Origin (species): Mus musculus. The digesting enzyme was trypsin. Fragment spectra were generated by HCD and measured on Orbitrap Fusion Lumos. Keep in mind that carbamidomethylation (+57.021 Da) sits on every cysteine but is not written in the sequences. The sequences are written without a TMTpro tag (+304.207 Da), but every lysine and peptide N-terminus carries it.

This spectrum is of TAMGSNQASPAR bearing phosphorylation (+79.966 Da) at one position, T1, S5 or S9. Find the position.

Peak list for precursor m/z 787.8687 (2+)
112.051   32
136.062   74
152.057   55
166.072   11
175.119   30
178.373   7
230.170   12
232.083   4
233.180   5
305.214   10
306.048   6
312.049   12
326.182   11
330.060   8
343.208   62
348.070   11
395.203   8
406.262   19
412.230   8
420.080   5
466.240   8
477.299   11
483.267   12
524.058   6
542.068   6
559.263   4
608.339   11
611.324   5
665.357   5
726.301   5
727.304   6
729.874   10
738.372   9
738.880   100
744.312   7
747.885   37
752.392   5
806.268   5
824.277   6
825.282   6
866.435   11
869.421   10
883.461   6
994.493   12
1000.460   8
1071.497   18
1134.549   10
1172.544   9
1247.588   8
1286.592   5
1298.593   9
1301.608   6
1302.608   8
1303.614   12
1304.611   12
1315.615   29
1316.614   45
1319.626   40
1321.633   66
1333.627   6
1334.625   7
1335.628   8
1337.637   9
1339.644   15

S9 is the modified position, so the peptide reads TAMGSNQAS(ph)PAR. It is S9, and not S5, that fits b5 at 752.392, b6 at 866.435 and b7 at 994.493. When tested against b1 at 406.262, b2 at 477.299 and b7 at 994.493, the placement at S9 holds and the placement at T1 does not.

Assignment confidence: firm, 99%
Fragment annotation: y1 at 175.12 | y3 at 343.21 | b1 at 406.26 | b2 at 477.30 | b3 at 608.34 | b4 at 665.36 | b5 at 752.39 | b6 at 866.44 | b7 at 994.49 | y3-NH3 at 326.18 | y4-H3PO4 at 412.23 | y5-H3PO4 at 483.27 | y6-H3PO4 at 611.32 | y9-H3PO4 at 869.42 | y10-H3PO4 at 1000.46 | y11-H3PO4 at 1071.50 | b9-H3PO4 at 1134.55 | parent-H3PO4 2+ at 738.88 | tag ion at 305.21